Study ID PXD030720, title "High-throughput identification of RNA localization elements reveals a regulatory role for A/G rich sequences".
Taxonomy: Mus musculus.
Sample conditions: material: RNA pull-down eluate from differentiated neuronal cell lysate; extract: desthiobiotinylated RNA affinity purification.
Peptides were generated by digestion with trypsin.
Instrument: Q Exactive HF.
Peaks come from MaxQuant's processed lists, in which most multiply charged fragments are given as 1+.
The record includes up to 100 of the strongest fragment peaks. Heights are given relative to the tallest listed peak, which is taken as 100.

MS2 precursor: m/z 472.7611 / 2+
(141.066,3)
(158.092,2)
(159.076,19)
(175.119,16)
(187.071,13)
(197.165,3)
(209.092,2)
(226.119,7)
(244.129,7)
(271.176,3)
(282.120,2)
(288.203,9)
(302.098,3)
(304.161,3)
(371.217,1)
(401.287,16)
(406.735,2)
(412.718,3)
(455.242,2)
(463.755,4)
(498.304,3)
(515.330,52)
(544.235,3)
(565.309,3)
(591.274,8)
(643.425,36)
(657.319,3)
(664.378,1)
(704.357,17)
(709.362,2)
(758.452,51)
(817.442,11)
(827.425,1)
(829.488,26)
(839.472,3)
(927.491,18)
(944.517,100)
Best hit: DADKNIIR
Probability correct: 0.99
Precursor error: -1.1 ppm
Matched intensity: 81%
Taxon: Mus musculus
Observed mass: 943.508 Da
What each peak is: y1-NH3 158.092, a2 159.076, y1 175.119, b2 187.071, internal DK 244.129, y2-NH3 271.176, y2 288.203, b3 302.098, y6-NH3(2+) 371.217, y3 401.287, y7-NH3(2+) 406.735, precursor-H2O(2+) 463.755, y4-NH3 498.304, y4 515.330, b5 544.235, y5 643.425, b6 657.319, y6 758.452, y7 829.488, precursor 944.517